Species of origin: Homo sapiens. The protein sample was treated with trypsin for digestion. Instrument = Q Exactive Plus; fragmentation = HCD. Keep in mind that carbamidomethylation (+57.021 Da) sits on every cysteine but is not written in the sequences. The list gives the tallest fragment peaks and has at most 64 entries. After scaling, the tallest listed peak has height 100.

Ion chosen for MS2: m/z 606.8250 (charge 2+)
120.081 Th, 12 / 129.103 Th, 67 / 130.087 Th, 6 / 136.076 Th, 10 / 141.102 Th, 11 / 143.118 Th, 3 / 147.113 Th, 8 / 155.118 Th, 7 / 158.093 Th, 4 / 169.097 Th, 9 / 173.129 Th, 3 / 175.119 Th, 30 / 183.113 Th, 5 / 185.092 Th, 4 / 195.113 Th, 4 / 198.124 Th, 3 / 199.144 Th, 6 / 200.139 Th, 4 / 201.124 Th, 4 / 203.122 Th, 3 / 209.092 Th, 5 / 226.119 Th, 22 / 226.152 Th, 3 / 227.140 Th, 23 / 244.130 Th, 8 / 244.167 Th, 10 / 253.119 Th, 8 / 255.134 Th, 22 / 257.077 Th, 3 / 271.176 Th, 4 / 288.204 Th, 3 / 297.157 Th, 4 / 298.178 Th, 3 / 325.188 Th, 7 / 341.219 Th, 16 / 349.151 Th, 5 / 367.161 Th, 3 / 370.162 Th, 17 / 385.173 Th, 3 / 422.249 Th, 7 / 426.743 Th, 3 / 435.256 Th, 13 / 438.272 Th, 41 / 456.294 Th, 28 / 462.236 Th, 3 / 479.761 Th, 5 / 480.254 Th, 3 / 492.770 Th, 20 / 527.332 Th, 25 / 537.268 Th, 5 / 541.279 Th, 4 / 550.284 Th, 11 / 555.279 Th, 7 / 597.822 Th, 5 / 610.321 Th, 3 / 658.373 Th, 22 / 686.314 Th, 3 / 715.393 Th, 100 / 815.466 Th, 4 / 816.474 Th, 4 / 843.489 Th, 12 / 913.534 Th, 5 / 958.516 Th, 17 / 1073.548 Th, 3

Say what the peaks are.
175.119 (y1 +R) | 555.279 (y4 +WHG) | 550.284 (y8++) | 527.332 (b4) | 658.373 (b5 +M) | 158.093 (y1-NH3) | 537.268 (y4-H2O) | 541.279 (y8-H2O++) | 597.822 (precursor-H2O++)

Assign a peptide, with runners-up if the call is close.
{"LREKMWHGR": 0.90}
Likely interfering peptide: APQVYTIPPPK (2+), giving 147.113 (y1) | 169.097 (b2) | 244.167 (y2) | 297.157 (b3) | 341.219 (y3) | 438.272 (y4) | 815.466 (y7)